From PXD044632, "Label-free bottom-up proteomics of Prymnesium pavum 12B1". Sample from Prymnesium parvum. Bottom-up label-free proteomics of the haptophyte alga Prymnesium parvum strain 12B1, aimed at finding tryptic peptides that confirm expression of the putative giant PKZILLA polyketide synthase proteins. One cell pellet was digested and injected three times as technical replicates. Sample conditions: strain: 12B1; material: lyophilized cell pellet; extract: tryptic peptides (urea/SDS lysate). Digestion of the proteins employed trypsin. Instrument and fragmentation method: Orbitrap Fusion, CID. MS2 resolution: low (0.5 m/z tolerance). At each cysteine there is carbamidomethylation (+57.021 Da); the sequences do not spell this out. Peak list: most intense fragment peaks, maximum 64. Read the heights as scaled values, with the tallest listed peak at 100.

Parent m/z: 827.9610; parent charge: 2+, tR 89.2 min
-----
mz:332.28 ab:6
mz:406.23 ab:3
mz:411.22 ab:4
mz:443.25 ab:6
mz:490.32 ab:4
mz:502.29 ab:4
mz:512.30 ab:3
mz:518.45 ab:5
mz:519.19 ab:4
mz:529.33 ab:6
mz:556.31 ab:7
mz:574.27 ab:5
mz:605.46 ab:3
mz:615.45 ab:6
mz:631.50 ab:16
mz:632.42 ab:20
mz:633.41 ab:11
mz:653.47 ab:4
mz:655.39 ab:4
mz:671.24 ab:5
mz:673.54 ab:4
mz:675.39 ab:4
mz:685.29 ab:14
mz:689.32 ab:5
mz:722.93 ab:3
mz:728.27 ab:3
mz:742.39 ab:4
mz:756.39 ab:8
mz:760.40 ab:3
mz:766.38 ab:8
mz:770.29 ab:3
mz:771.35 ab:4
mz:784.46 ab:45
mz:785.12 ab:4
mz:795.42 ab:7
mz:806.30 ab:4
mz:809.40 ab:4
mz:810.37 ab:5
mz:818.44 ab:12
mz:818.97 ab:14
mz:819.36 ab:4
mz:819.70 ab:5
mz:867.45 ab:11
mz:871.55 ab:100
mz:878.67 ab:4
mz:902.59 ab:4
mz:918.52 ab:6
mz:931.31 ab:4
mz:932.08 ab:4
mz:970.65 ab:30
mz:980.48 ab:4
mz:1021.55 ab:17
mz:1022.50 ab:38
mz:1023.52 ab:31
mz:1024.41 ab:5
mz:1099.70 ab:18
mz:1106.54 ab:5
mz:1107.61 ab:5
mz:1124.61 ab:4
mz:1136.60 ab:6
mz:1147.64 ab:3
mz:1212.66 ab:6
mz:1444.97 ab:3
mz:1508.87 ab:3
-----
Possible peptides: {"LEEALEVPVTSVQIK": "99%"}
Calculated monoisotopic mass: 1653.9189 Da
Mass error: -6.9 ppm
Matched intensity: 44%
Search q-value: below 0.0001
From protein: Uncharacterized protein (AB1Y20_009234, A0AB34K3T3)
Position in protein: 221-235
Species: Prymnesium parvum
Fragment assignments: 443.25 is b4, 556.31 is b5, 574.27 is y5, 675.39 is y6, 685.29 is b6, 766.38 is b7-H2O, 784.46 is b7, 818.97 is parent-H2O^2, 871.55 is y8, 970.65 is y9, 980.48 is b9, 1099.70 is y10, 1212.66 is y11, 1508.87 is b14